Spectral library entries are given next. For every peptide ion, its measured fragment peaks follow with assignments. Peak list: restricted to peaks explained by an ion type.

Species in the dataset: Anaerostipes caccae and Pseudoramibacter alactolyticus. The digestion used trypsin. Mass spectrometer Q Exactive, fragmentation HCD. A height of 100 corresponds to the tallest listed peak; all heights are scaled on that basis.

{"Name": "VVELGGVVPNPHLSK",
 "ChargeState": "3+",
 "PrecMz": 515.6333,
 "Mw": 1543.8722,
 "mz_array": [792.438, 171.149, 199.144, 581.342, 129.102, 214.119, 215.139, 396.723, 891.504, 328.187, 229.118, 147.113, 212.103, 130.087, 1104.610, 201.124, 110.072, 143.118, 410.240, 225.124, 235.119, 234.145, 559.295, 555.313, 171.113, 243.135, 157.097, 197.128, 327.202, 347.230, 563.327, 695.385, 228.135],
 "intensity_array": [100, 85, 51, 48, 48, 34, 27, 21, 20, 19, 17, 17, 16, 14, 14, 13, 12, 11, 11, 11, 11, 11, 10, 10, 10, 10, 9, 9, 8, 7, 6, 6, 6],
 "annotation": ["y7", "a2", "b2", "y5", "y1-H2O", "int(GGV)", "int(EL-CO)", "y7^2", "y8", "b3", "int(VE)", "y1", "int(PN)", "y1-NH3", "y11", "int(LS)", "imm H", "int(LG-CO)", "int(VVPN)", "int(EL-H2O)", "int(PH)", "y2", "int(PNPHL)", "b6", "int(LG)", "int(EL)", "int(GV)", "int(VP)", "int(LGGV)", "y3", "y5-H2O", "y6", "int(LGG)"]}
Estimated probability: 0.99

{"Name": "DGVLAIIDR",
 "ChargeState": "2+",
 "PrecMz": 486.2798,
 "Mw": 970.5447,
 "mz_array": [72.081, 86.097, 587.351, 700.435, 175.119, 272.123, 516.312, 403.230, 185.165, 244.129, 185.128, 173.055, 273.120, 157.134, 386.201, 213.159, 456.242, 290.144, 499.288],
 "intensity_array": [100, 86, 42, 40, 31, 29, 22, 12, 12, 11, 7, 7, 6, 6, 4, 3, 3, 3, 3],
 "annotation": ["imm V", "imm L/I", "y5", "y6", "y1", "b3", "y4", "y3", "int(VL-CO)", "a3", "int(LA)", "b2", "y2-NH3", "int(LA-CO)", "y3-NH3", "int(VL)", "b5", "y2", "y4-NH3"]}
Estimated probability: 0.99

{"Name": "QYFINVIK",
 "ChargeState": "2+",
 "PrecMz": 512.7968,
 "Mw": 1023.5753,
 "mz_array": [86.097, 120.081, 147.113, 72.081, 473.308, 129.102, 648.312, 84.081, 130.086, 260.197, 136.075, 733.460, 586.394, 747.383, 84.045, 264.133, 503.790, 327.203, 233.164, 214.118, 228.133, 101.071, 375.201, 274.117, 186.124, 359.265, 422.170, 421.184, 261.159, 456.280, 242.185, 534.266, 87.056, 275.100, 896.515, 535.253, 292.129],
 "intensity_array": [100, 69, 33, 27, 23, 21, 21, 21, 20, 18, 16, 16, 16, 13, 12, 12, 11, 10, 10, 9, 9, 9, 8, 7, 6, 5, 4, 4, 4, 4, 3, 3, 3, 3, 3, 3, 3],
 "annotation": ["imm L/I", "imm F", "y1", "imm V", "y4", "y1-H2O", "b5-H2O", "imm K-NH3", "y1-NH3", "y2", "imm Y", "y6", "y5", "b6-H2O", "imm Q-NH3", "a2", "parent-H2O^2", "int(INV)", "int(FI-CO)", "int(NV)", "int(IN)", "a1", "int(FIN)", "b2-H2O", "int(NV-CO)", "y3", "b3-NH3", "b3-H2O", "int(FI)", "y4-NH3", "y2-H2O", "b4-H2O", "imm N", "b2-NH3", "y7", "b4-NH3", "b2"]}
Estimated probability: 0.99